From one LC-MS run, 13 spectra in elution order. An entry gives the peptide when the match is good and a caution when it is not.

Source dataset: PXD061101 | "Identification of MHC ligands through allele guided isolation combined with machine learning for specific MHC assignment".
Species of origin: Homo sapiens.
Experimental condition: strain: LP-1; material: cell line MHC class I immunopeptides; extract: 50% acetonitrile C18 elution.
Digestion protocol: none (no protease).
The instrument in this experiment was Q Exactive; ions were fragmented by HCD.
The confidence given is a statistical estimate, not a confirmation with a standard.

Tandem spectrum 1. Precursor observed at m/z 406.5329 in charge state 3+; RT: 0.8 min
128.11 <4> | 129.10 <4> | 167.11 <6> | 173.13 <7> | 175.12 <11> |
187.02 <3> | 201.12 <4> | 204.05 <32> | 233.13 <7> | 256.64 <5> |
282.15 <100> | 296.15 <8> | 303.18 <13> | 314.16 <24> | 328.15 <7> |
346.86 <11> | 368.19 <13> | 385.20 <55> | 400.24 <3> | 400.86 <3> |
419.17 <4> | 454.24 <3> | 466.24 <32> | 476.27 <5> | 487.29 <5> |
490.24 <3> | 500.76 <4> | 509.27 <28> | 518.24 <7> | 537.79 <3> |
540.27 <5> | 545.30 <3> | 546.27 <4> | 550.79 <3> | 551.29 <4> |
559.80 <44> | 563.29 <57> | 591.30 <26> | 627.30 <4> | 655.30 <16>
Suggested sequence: DM[Oxidation]RVHPYQR (99%)
Matched intensity: 63%; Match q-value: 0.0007
Peak annotations:
128.11 <4> [?] | 129.10 <4> [?] | 167.11 <6> [?] | 173.13 <7> [?] | 175.12 <11> [y1] |
187.02 <3> [?] | 201.12 <4> [?] | 204.05 <32> [?] | 233.13 <7> [?] | 256.64 <5> [?] |
282.15 <100> [y4 2+] | 296.15 <8> [?] | 303.18 <13> [y2] | 314.16 <24> [?] | 328.15 <7> [b5 2+] |
346.86 <11> [?] | 368.19 <13> [y8 3+] | 385.20 <55> [p-CH4SO 3+] | 400.24 <3> [?] | 400.86 <3> [p-NH3 3+] |
419.17 <4> [b3] | 454.24 <3> [b4-CH4SO] | 466.24 <32> [y3] | 476.27 <5> [?] | 487.29 <5> [?] |
490.24 <3> [a4] | 500.76 <4> [?] | 509.27 <28> [?] | 518.24 <7> [b4] | 537.79 <3> [?] |
540.27 <5> [internal M[Oxidation]RVH] | 545.30 <3> [?] | 546.27 <4> [y4-NH3] | 550.79 <3> [?] | 551.29 <4> [?] |
559.80 <44> [?] | 563.29 <57> [y4] | 591.30 <26> [b5-CH4SO] | 627.30 <4> [a5] | 655.30 <16> [b5]

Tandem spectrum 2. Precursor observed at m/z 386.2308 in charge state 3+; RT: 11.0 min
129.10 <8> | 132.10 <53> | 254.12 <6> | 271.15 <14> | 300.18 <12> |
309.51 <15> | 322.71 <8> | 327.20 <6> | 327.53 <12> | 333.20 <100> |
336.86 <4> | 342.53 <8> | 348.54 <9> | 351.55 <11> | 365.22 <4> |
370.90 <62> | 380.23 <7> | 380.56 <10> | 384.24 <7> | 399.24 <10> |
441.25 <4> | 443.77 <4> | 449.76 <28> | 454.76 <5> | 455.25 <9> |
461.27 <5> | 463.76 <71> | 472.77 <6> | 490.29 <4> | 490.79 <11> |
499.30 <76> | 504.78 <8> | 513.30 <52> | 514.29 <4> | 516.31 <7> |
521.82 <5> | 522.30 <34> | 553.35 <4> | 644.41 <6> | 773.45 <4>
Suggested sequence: NRIEKREVL (99%)
Matched intensity: 40%; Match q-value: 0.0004
Peak annotations:
129.10 <8> [?] | 132.10 <53> [y1] | 254.12 <6> [b2-NH3] | 271.15 <14> [b2] | 300.18 <12> [?] |
309.51 <15> [?] | 322.71 <8> [y5 2+] | 327.20 <6> [?] | 327.53 <12> [?] | 333.20 <100> [?] |
336.86 <4> [?] | 342.53 <8> [?] | 348.54 <9> [?] | 351.55 <11> [?] | 365.22 <4> [?] |
370.90 <62> [?] | 380.23 <7> [p-H2O 3+] | 380.56 <10> [p-NH3 3+] | 384.24 <7> [b3] | 399.24 <10> [b6 2+] |
441.25 <4> [?] | 443.77 <4> [y7 2+] | 449.76 <28> [?] | 454.76 <5> [b7-H2O 2+] | 455.25 <9> [b7-NH3 2+] |
461.27 <5> [?] | 463.76 <71> [b7 2+] | 472.77 <6> [?] | 490.29 <4> [?] | 490.79 <11> [?] |
499.30 <76> [?] | 504.78 <8> [b8-NH3 2+] | 513.30 <52> [b8 2+] | 514.29 <4> [?] | 516.31 <7> [y4] |
521.82 <5> [y8 2+] | 522.30 <34> [?] | 553.35 <4> [?] | 644.41 <6> [y5] | 773.45 <4> [y6]

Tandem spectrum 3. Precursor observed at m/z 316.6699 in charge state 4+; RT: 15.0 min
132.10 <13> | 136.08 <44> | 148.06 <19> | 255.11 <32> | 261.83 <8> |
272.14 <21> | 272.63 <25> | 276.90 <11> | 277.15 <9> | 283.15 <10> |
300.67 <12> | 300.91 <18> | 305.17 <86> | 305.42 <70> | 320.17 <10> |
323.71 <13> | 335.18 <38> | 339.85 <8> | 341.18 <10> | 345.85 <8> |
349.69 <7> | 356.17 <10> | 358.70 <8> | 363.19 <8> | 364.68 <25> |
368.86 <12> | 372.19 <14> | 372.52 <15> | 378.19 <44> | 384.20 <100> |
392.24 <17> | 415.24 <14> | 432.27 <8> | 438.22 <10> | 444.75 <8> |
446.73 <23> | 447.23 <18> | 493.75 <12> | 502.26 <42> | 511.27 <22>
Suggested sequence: DRYHRFKEL (99%)
Matched intensity: 35%; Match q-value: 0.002
Peak annotations:
132.10 <13> [y1] | 136.08 <44> [immonium Y] | 148.06 <19> [?] | 255.11 <32> [b2-NH3] | 261.83 <8> [?] |
272.14 <21> [b2] | 272.63 <25> [?] | 276.90 <11> [?] | 277.15 <9> [?] | 283.15 <10> [?] |
300.67 <12> [?] | 300.91 <18> [?] | 305.17 <86> [?] | 305.42 <70> [?] | 320.17 <10> [?] |
323.71 <13> [?] | 335.18 <38> [b7 3+] | 339.85 <8> [?] | 341.18 <10> [?] | 345.85 <8> [?] |
349.69 <7> [?] | 356.17 <10> [b5-NH3 2+] | 358.70 <8> [?] | 363.19 <8> [?] | 364.68 <25> [b5 2+] |
368.86 <12> [?] | 372.19 <14> [?] | 372.52 <15> [?] | 378.19 <44> [b8 3+] | 384.20 <100> [?] |
392.24 <17> [?] | 415.24 <14> [y6 2+] | 432.27 <8> [internal RFK] | 438.22 <10> [b6 2+] | 444.75 <8> [?] |
446.73 <23> [?] | 447.23 <18> [?] | 493.75 <12> [b7-NH3 2+] | 502.26 <42> [b7 2+] | 511.27 <22> [?]

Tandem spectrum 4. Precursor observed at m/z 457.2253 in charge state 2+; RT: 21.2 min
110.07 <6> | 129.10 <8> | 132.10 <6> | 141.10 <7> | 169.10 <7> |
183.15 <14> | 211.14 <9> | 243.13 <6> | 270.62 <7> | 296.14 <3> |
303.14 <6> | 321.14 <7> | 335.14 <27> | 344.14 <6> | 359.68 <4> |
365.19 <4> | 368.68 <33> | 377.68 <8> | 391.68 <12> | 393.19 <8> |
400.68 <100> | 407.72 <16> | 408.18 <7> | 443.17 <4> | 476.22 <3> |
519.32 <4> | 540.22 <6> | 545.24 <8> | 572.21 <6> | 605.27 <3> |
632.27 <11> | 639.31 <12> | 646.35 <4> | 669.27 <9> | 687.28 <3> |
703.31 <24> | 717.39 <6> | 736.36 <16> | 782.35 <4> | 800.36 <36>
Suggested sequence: LPASHM[Oxidation]EL (99%)
Matched intensity: 71%; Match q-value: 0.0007
Peak annotations:
110.07 <6> [immonium H] | 129.10 <8> [?] | 132.10 <6> [y1] | 141.10 <7> [internal PA-CO] | 169.10 <7> [internal PA] |
183.15 <14> [a2] | 211.14 <9> [b2] | 243.13 <6> [y2-H2O] | 270.62 <7> [?] | 296.14 <3> [internal ASH] |
303.14 <6> [?] | 321.14 <7> [?] | 335.14 <27> [?] | 344.14 <6> [?] | 359.68 <4> [?] |
365.19 <4> [?] | 368.68 <33> [y7-CH4SO 2+] | 377.68 <8> [?] | 391.68 <12> [b7 2+] | 393.19 <8> [internal PASH] |
400.68 <100> [y7 2+] | 407.72 <16> [?] | 408.18 <7> [y3] | 443.17 <4> [internal ASHM[Oxidation]] | 476.22 <3> [?] |
519.32 <4> [?] | 540.22 <6> [internal PASHM[Oxidation]] | 545.24 <8> [y4] | 572.21 <6> [?] | 605.27 <3> [?] |
632.27 <11> [y5] | 639.31 <12> [?] | 646.35 <4> [?] | 669.27 <9> [internal PASHM[Oxidation]E] | 687.28 <3> [?] |
703.31 <24> [y6] | 717.39 <6> [?] | 736.36 <16> [y7-CH4SO] | 782.35 <4> [b7] | 800.36 <36> [y7]

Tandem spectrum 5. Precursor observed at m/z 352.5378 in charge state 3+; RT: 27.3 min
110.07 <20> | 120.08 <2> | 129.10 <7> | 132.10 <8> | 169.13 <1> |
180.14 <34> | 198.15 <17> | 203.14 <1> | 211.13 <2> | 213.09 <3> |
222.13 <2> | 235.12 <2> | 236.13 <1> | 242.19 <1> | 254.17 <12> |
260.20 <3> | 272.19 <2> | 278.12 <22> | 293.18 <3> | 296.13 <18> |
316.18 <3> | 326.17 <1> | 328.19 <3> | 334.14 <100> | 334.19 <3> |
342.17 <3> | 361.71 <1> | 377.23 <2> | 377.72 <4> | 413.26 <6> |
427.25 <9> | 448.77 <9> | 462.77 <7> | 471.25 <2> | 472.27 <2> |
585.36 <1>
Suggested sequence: HPVHPDIKL (99%)
Matched intensity: 16%; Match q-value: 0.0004
Peak annotations:
110.07 <20> [immonium H] | 120.08 <2> [?] | 129.10 <7> [?] | 132.10 <8> [y1] | 169.13 <1> [?] |
180.14 <34> [?] | 198.15 <17> [?] | 203.14 <1> [?] | 211.13 <2> [?] | 213.09 <3> [?] |
222.13 <2> [?] | 235.12 <2> [b2] | 236.13 <1> [b4 2+] | 242.19 <1> [y2-H2O] | 254.17 <12> [?] |
260.20 <3> [y2] | 272.19 <2> [?] | 278.12 <22> [?] | 293.18 <3> [y5 2+] | 296.13 <18> [?] |
316.18 <3> [b3-H2O] | 326.17 <1> [?] | 328.19 <3> [?] | 334.14 <100> [?] | 334.19 <3> [b3] |
342.17 <3> [b6 2+] | 361.71 <1> [y6 2+] | 377.23 <2> [?] | 377.72 <4> [?] | 413.26 <6> [?] |
427.25 <9> [?] | 448.77 <9> [?] | 462.77 <7> [?] | 471.25 <2> [b4] | 472.27 <2> [?] |
585.36 <1> [y5]

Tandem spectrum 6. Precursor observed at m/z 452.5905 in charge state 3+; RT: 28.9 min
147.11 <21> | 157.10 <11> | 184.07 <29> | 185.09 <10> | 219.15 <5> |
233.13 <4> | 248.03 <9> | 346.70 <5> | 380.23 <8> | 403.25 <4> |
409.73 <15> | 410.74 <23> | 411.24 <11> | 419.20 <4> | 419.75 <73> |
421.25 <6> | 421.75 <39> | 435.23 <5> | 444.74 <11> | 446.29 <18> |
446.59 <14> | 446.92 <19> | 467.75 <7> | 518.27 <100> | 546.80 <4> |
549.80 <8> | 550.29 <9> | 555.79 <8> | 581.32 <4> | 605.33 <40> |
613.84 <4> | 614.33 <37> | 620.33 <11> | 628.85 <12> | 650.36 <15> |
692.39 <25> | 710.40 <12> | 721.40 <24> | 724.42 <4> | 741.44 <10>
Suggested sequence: VFRDPYRFKK (99%)
Matched intensity: 52%; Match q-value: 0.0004
Peak annotations:
147.11 <21> [y1] | 157.10 <11> [?] | 184.07 <29> [?] | 185.09 <10> [?] | 219.15 <5> [a2] |
233.13 <4> [?] | 248.03 <9> [?] | 346.70 <5> [?] | 380.23 <8> [?] | 403.25 <4> [b3] |
409.73 <15> [?] | 410.74 <23> [?] | 411.24 <11> [?] | 419.20 <4> [internal FRD] | 419.75 <73> [y6 2+] |
421.25 <6> [?] | 421.75 <39> [?] | 435.23 <5> [?] | 444.74 <11> [?] | 446.29 <18> [?] |
446.59 <14> [p-H2O 3+] | 446.92 <19> [p-NH3 3+] | 467.75 <7> [b7 2+] | 518.27 <100> [b4] | 546.80 <4> [y8-NH3 2+] |
549.80 <8> [?] | 550.29 <9> [?] | 555.79 <8> [?] | 581.32 <4> [?] | 605.33 <40> [b9 2+] |
613.84 <4> [?] | 614.33 <37> [?] | 620.33 <11> [y9-NH3 2+] | 628.85 <12> [y9 2+] | 650.36 <15> [?] |
692.39 <25> [internal PYRFK] | 710.40 <12> [?] | 721.40 <24> [?] | 724.42 <4> [y5-NH3] | 741.44 <10> [y5]

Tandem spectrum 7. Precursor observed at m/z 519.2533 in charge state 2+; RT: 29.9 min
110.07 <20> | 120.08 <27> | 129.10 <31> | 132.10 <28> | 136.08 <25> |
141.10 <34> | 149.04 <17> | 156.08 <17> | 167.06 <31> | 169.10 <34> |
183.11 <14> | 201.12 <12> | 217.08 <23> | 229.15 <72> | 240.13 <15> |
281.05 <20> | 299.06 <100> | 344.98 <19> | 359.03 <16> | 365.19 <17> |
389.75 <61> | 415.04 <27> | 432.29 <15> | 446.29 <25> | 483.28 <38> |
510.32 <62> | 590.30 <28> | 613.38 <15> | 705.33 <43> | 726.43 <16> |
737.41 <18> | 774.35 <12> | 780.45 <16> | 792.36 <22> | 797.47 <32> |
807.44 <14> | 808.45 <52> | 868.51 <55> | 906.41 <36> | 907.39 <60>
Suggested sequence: [Gln->pyro-Glu]-QPRPQDSNL (99%)
Matched intensity: 15%; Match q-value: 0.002
Peak annotations:
110.07 <20> [?] | 120.08 <27> [?] | 129.10 <31> [?] | 132.10 <28> [y1] | 136.08 <25> [?] |
141.10 <34> [?] | 149.04 <17> [?] | 156.08 <17> [?] | 167.06 <31> [?] | 169.10 <34> [?] |
183.11 <14> [?] | 201.12 <12> [?] | 217.08 <23> [?] | 229.15 <72> [?] | 240.13 <15> [?] |
281.05 <20> [?] | 299.06 <100> [?] | 344.98 <19> [?] | 359.03 <16> [?] | 365.19 <17> [b3] |
389.75 <61> [?] | 415.04 <27> [?] | 432.29 <15> [?] | 446.29 <25> [?] | 483.28 <38> [?] |
510.32 <62> [?] | 590.30 <28> [b5] | 613.38 <15> [?] | 705.33 <43> [b6] | 726.43 <16> [?] |
737.41 <18> [?] | 774.35 <12> [b7-H2O] | 780.45 <16> [?] | 792.36 <22> [b7] | 797.47 <32> [?] |
807.44 <14> [?] | 808.45 <52> [?] | 868.51 <55> [?] | 906.41 <36> [b8] | 907.39 <60> [?]

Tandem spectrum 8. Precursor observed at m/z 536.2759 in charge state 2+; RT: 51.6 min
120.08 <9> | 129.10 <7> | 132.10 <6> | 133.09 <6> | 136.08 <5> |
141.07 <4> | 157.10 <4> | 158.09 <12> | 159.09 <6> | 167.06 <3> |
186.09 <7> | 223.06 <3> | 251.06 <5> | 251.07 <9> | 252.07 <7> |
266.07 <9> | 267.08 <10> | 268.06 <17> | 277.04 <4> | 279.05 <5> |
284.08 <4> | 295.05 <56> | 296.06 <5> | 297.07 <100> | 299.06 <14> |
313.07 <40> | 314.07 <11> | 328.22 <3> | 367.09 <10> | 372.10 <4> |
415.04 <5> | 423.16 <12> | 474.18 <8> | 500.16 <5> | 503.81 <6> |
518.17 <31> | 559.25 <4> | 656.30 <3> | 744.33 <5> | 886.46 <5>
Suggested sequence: NAWDKEPVL (90%)
Matched intensity: 9%; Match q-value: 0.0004
Peak annotations:
120.08 <9> [?] | 129.10 <7> [?] | 132.10 <6> [y1] | 133.09 <6> [?] | 136.08 <5> [?] |
141.07 <4> [?] | 157.10 <4> [?] | 158.09 <12> [a2] | 159.09 <6> [immonium W] | 167.06 <3> [?] |
186.09 <7> [b2] | 223.06 <3> [?] | 251.06 <5> [?] | 251.07 <9> [?] | 252.07 <7> [?] |
266.07 <9> [?] | 267.08 <10> [?] | 268.06 <17> [?] | 277.04 <4> [?] | 279.05 <5> [?] |
284.08 <4> [?] | 295.05 <56> [?] | 296.06 <5> [?] | 297.07 <100> [?] | 299.06 <14> [?] |
313.07 <40> [?] | 314.07 <11> [?] | 328.22 <3> [y3] | 367.09 <10> [?] | 372.10 <4> [?] |
415.04 <5> [?] | 423.16 <12> [?] | 474.18 <8> [?] | 500.16 <5> [?] | 503.81 <6> [?] |
518.17 <31> [?] | 559.25 <4> [?] | 656.30 <3> [?] | 744.33 <5> [b6] | 886.46 <5> [y7]

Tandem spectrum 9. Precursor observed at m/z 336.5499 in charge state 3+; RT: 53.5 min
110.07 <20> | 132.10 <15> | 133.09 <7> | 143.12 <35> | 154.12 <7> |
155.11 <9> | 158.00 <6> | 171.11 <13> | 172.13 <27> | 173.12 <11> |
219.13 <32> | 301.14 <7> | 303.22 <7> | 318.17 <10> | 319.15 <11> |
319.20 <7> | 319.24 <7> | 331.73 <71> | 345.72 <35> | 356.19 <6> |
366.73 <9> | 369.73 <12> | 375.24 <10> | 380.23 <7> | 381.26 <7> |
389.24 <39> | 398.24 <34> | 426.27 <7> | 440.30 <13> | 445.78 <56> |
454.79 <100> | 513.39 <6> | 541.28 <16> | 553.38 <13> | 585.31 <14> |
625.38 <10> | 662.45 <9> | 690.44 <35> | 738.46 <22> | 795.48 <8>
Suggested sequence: VGLLRLHSL (99%)
Matched intensity: 38%; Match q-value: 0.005
Peak annotations:
110.07 <20> [immonium H] | 132.10 <15> [y1] | 133.09 <7> [?] | 143.12 <35> [?] | 154.12 <7> [?] |
155.11 <9> [?] | 158.00 <6> [?] | 171.11 <13> [?] | 172.13 <27> [?] | 173.12 <11> [?] |
219.13 <32> [y2] | 301.14 <7> [?] | 303.22 <7> [?] | 318.17 <10> [?] | 319.15 <11> [?] |
319.20 <7> [?] | 319.24 <7> [?] | 331.73 <71> [?] | 345.72 <35> [?] | 356.19 <6> [y3] |
366.73 <9> [?] | 369.73 <12> [y6 2+] | 375.24 <10> [?] | 380.23 <7> [?] | 381.26 <7> [?] |
389.24 <39> [?] | 398.24 <34> [?] | 426.27 <7> [y7 2+] | 440.30 <13> [internal GLLR] | 445.78 <56> [y8-H2O 2+] |
454.79 <100> [y8 2+] | 513.39 <6> [?] | 541.28 <16> [?] | 553.38 <13> [?] | 585.31 <14> [?] |
625.38 <10> [y5] | 662.45 <9> [?] | 690.44 <35> [?] | 738.46 <22> [y6] | 795.48 <8> [?]

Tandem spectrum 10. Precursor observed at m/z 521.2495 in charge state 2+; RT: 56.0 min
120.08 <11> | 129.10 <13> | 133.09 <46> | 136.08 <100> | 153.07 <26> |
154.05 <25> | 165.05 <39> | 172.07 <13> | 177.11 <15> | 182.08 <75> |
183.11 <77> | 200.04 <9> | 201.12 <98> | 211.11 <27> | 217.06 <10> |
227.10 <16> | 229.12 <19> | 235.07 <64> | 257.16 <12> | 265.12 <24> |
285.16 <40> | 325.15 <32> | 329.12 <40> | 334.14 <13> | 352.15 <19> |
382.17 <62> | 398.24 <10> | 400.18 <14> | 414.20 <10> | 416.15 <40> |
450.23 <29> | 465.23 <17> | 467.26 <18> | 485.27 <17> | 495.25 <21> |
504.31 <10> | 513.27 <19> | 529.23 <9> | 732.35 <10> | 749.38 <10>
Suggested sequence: EVNGLISM[Oxidation]Y (99%)
Matched intensity: 67%; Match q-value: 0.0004
Peak annotations:
120.08 <11> [?] | 129.10 <13> [?] | 133.09 <46> [?] | 136.08 <100> [immonium Y] | 153.07 <26> [?] |
154.05 <25> [?] | 165.05 <39> [?] | 172.07 <13> [internal NG] | 177.11 <15> [?] | 182.08 <75> [y1] |
183.11 <77> [?] | 200.04 <9> [?] | 201.12 <98> [a2] | 211.11 <27> [b2-H2O] | 217.06 <10> [internal SM[Oxidation]-H2O] |
227.10 <16> [?] | 229.12 <19> [b2] | 235.07 <64> [internal SM[Oxidation]] | 257.16 <12> [?] | 265.12 <24> [y2-CH4SO] |
285.16 <40> [internal NGL] | 325.15 <32> [b3-H2O] | 329.12 <40> [y2] | 334.14 <13> [?] | 352.15 <19> [y3-CH4SO] |
382.17 <62> [b4-H2O] | 398.24 <10> [internal NGLI] | 400.18 <14> [b4] | 414.20 <10> [?] | 416.15 <40> [y3] |
450.23 <29> [?] | 465.23 <17> [y4-CH4SO] | 467.26 <18> [?] | 485.27 <17> [a5] | 495.25 <21> [b5-H2O] |
504.31 <10> [?] | 513.27 <19> [b5] | 529.23 <9> [y4] | 732.35 <10> [?] | 749.38 <10> [y7-CH4SO]

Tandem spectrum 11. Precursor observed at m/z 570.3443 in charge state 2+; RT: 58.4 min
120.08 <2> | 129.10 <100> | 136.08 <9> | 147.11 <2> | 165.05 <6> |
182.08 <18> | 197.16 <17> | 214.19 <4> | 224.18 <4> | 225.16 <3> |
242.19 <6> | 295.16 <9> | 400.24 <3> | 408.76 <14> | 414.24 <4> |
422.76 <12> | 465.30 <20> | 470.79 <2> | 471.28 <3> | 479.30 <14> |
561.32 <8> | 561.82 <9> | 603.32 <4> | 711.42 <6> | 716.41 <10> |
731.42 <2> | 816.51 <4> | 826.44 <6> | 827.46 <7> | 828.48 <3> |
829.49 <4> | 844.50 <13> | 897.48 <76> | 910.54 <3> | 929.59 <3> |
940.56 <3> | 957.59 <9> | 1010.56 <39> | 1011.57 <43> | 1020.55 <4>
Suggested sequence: KTYFNILIK (60%)
Peak annotations:
120.08 <2> [immonium F] | 129.10 <100> [y1-H2O] | 136.08 <9> [immonium Y] | 147.11 <2> [y1] | 165.05 <6> [?] |
182.08 <18> [?] | 197.16 <17> [?] | 214.19 <4> [?] | 224.18 <4> [?] | 225.16 <3> [?] |
242.19 <6> [?] | 295.16 <9> [?] | 400.24 <3> [?] | 408.76 <14> [?] | 414.24 <4> [?] |
422.76 <12> [?] | 465.30 <20> [?] | 470.79 <2> [?] | 471.28 <3> [?] | 479.30 <14> [?] |
561.32 <8> [?] | 561.82 <9> [p-NH3 2+] | 603.32 <4> [?] | 711.42 <6> [?] | 716.41 <10> [?] |
731.42 <2> [?] | 816.51 <4> [?] | 826.44 <6> [?] | 827.46 <7> [?] | 828.48 <3> [?] |
829.49 <4> [?] | 844.50 <13> [?] | 897.48 <76> [?] | 910.54 <3> [y7] | 929.59 <3> [?] |
940.56 <3> [?] | 957.59 <9> [?] | 1010.56 <39> [?] | 1011.57 <43> [y8] | 1020.55 <4> [?]
Probable co-eluting peptide: KIADRFLLY (2+, m/z 569.83): y1 182.08, b2 242.19, y2 295.16, y5 711.42, b6 731.42, y6 826.44, b7 844.50, y7 897.48, b8 957.59, y8 1010.56

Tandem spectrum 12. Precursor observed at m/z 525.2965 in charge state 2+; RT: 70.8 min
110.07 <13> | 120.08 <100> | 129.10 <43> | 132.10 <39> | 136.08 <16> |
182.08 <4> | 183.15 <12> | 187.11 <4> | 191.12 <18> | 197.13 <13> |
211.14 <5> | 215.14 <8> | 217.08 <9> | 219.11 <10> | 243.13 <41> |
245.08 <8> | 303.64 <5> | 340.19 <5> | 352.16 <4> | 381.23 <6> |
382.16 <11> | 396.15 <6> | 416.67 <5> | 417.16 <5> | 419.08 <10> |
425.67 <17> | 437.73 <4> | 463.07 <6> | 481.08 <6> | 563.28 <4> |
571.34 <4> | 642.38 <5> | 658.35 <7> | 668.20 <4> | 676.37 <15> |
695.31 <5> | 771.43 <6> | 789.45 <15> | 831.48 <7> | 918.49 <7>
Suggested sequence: FADKTLLEL (99%)
Matched intensity: 55%; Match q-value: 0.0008
Peak annotations:
110.07 <13> [?] | 120.08 <100> [immonium F] | 129.10 <43> [?] | 132.10 <39> [y1] | 136.08 <16> [?] |
182.08 <4> [?] | 183.15 <12> [?] | 187.11 <4> [?] | 191.12 <18> [a2] | 197.13 <13> [internal TL-H2O] |
211.14 <5> [?] | 215.14 <8> [internal TL] | 217.08 <9> [?] | 219.11 <10> [b2] | 243.13 <41> [y2-H2O] |
245.08 <8> [?] | 303.64 <5> [?] | 340.19 <5> [?] | 352.16 <4> [?] | 381.23 <6> [?] |
382.16 <11> [?] | 396.15 <6> [?] | 416.67 <5> [?] | 417.16 <5> [?] | 419.08 <10> [?] |
425.67 <17> [?] | 437.73 <4> [?] | 463.07 <6> [?] | 481.08 <6> [?] | 563.28 <4> [b5] |
571.34 <4> [?] | 642.38 <5> [?] | 658.35 <7> [b6-H2O] | 668.20 <4> [?] | 676.37 <15> [b6] |
695.31 <5> [?] | 771.43 <6> [?] | 789.45 <15> [b7] | 831.48 <7> [y7] | 918.49 <7> [b8]

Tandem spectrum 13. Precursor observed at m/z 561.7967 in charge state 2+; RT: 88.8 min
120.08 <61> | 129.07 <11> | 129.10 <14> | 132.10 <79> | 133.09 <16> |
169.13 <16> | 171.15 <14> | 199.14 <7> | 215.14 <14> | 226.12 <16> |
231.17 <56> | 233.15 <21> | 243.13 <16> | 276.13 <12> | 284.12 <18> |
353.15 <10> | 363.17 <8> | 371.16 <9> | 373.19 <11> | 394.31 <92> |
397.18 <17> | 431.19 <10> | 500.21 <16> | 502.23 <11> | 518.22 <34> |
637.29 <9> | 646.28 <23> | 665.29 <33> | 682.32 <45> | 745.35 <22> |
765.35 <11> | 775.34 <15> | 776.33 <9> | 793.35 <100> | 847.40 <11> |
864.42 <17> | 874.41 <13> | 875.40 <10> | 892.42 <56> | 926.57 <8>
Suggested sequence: FPDASFQVVL (99%)
Matched intensity: 62%; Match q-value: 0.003
Peak annotations:
120.08 <61> [immonium F] | 129.07 <11> [?] | 129.10 <14> [?] | 132.10 <79> [y1] | 133.09 <16> [?] |
169.13 <16> [?] | 171.15 <14> [internal VV-CO] | 199.14 <7> [internal VV] | 215.14 <14> [?] | 226.12 <16> [?] |
231.17 <56> [y2] | 233.15 <21> [?] | 243.13 <16> [?] | 276.13 <12> [internal FQ] | 284.12 <18> [internal PDA] |
353.15 <10> [?] | 363.17 <8> [internal SFQ] | 371.16 <9> [internal PDAS] | 373.19 <11> [?] | 394.31 <92> [?] |
397.18 <17> [?] | 431.19 <10> [b4] | 500.21 <16> [b5-H2O] | 502.23 <11> [?] | 518.22 <34> [b5] |
637.29 <9> [a6] | 646.28 <23> [internal PDASFQ] | 665.29 <33> [b6] | 682.32 <45> [?] | 745.35 <22> [?] |
765.35 <11> [a7] | 775.34 <15> [b7-H2O] | 776.33 <9> [?] | 793.35 <100> [b7] | 847.40 <11> [?] |
864.42 <17> [a8] | 874.41 <13> [b8-H2O] | 875.40 <10> [?] | 892.42 <56> [b8] | 926.57 <8> [?]